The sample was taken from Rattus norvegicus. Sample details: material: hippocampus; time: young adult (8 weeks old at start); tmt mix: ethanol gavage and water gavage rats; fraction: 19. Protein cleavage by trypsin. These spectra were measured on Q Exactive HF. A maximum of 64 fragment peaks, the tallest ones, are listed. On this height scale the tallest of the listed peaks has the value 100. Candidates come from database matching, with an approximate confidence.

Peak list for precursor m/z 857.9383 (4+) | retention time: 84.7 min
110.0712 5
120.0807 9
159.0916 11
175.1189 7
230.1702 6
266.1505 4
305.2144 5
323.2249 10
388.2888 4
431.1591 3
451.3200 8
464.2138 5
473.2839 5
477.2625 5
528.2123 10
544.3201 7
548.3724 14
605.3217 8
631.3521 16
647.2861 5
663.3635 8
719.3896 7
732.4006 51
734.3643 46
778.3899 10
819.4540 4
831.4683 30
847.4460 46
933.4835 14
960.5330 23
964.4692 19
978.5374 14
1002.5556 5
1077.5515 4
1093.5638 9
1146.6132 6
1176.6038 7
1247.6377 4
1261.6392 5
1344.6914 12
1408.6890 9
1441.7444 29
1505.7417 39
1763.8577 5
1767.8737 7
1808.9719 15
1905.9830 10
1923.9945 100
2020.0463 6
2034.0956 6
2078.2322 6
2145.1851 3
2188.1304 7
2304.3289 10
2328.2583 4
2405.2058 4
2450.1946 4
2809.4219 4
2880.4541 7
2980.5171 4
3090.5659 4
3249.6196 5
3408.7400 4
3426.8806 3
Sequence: (+304.21)-GDGAELIWDK(+304.21)DDPPAM(+15.99)DFVTSAANLR
Chance of being right: 0.99
Modifications: a TMTpro tag on the N-terminus, a TMTpro tag on K10 and oxidation on M16
Precursor mass error: +0.8 ppm
Share of listed intensity explained: 75%
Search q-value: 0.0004
Protein match: SUMO-activating enzyme subunit 2 (Uba2, B1WC32)
Organism: Rattus norvegicus
Neutral mass: 3427.724 Da
Annotation:
110.0712 5 ?
120.0807 9 Imm-F
159.0916 11 Imm-W
175.1189 7 y1
230.1702 6 ?
266.1505 4 int. PPA
305.2144 5 intact tag
323.2249 10 ?
388.2888 4 ?
431.1591 3 int. PAM(+15.99)D
451.3200 8 ?
464.2138 5 ?
473.2839 5 y4
477.2625 5 b2
528.2123 10 int. PPAM(+15.99)D
544.3201 7 y5
548.3724 14 ?
605.3217 8 b4
631.3521 16 y6
647.2861 5 ?
663.3635 8 int. DK(+304.21)D
719.3896 7 ?
732.4006 51 y7
734.3643 46 b5
778.3899 10 int. DK(+304.21)DD
819.4540 4 a6
831.4683 30 y8
847.4460 46 b6
933.4835 14 ?
960.5330 23 b7
964.4692 19 ?
978.5374 14 y9
1002.5556 5 ?
1077.5515 4 ?
1093.5638 9 y10
1146.6132 6 b8
1176.6038 7 y11-CH4SO
1247.6377 4 y12-CH4SO
1261.6392 5 b9
1344.6914 12 y13-CH4SO
1408.6890 9 y13
1441.7444 29 y14-CH4SO
1505.7417 39 y14
1763.8577 5 ?
1767.8737 7 ?
1808.9719 15 b11
1905.9830 10 b12-H2O
1923.9945 100 b12
2020.0463 6 ?
2034.0956 6 ?
2078.2322 6 ?
2145.1851 3 ?
2188.1304 7 ?
2304.3289 10 ?
2328.2583 4 ?
2405.2058 4 y19-CH4SO
2450.1946 4 ?
2809.4219 4 ?
2880.4541 7 ?
2980.5171 4 ?
3090.5659 4 ?
3249.6196 5 ?
3408.7400 4 ?
3426.8806 3 ?